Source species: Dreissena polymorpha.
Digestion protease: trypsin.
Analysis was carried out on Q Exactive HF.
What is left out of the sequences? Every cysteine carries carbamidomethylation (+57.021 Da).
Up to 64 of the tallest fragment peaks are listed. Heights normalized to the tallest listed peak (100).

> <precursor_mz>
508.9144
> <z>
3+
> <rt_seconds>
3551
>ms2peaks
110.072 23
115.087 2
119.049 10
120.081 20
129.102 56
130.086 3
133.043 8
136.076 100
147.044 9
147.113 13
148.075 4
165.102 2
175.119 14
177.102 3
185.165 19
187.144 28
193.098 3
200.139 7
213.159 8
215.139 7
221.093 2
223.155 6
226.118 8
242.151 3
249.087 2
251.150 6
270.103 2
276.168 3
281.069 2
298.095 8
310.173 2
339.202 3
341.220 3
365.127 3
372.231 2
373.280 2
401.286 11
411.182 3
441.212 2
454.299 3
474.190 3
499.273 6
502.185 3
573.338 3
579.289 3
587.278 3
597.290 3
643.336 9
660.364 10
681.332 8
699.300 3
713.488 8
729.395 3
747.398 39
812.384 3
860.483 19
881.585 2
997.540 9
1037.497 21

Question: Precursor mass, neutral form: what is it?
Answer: M = (m/z − 1.00728) × 3 = 1523.721 Da.

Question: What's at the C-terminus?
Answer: R = arginine.

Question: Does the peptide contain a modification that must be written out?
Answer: The answer is no.

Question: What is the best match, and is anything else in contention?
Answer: {"YGFCHLSSGDLLR": "99%"}

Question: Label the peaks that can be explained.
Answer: 136.076: Imm-Y, 747.398: y7, 110.072: Imm-H, 120.081: Imm-F, 860.483: y8, 175.119: y1, 401.286: y3, 660.364: y6, 997.540: y9, 643.336: y6-NH3, 133.043: Imm-C(cam), 298.095: int CH, 681.332: y12++, 499.273: y9++, 223.155: int HL-CO, 251.150: int HL, 502.185: int GFCH, 573.338: y5, 729.395: y7-H2O, 193.098: a2, 411.182: int CHL, 579.289: y10++, 365.127: int GFC, 221.093: b2, 270.103: int CH-CO

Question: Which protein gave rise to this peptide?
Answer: adenylate kinase (DPMN_152544, A0A9D4FHM8), residues 243 to 255.